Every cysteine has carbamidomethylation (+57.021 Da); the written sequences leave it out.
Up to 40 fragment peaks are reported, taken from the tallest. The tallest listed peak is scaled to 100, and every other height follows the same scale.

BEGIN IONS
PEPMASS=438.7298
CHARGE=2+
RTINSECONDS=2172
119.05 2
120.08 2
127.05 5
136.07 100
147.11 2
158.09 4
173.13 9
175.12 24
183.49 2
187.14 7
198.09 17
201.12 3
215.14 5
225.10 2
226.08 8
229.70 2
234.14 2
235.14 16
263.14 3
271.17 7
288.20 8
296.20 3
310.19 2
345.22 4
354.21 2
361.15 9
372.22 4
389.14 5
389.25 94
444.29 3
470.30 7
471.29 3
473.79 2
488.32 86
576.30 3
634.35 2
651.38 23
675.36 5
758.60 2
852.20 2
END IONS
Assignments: 127.05 (a2) | 136.07 (immonium Y) | 158.09 (y1-NH3) | 173.13 (int(VT-CO)) | 175.12 (y1) | 187.14 (int(TL-CO)) | 198.09 (a3) | 201.12 (int(VT)) | 215.14 (int(TL)) | 226.08 (b3) | 235.14 (int(YV-CO)) | 263.14 (int(YV)) | 271.17 (y2-NH3) | 288.20 (y2) | 361.15 (a4) | 372.22 (y3-NH3) | 389.14 (b4) | 389.25 (y3) | 470.30 (y4-H2O) | 471.29 (y4-NH3) | 488.32 (y4) | 634.35 (y5-NH3) | 651.38 (y5)
Top candidate: D[Dehydrated]GAYVTLR, probability 85%
Modifications: dehydration on D1
Chemical formula: C39H61N11O12
Intensity explained: 92%
Bond coverage: 5 of 7
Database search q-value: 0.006
Neutral mass: 875.445 Da
Order not fixed by the main ion series: D1-A3

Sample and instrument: Proteins were cut into peptides with trypsin. Tandem mass spectra were obtained on Orbitrap Fusion Lumos by means of HCD fragmentation.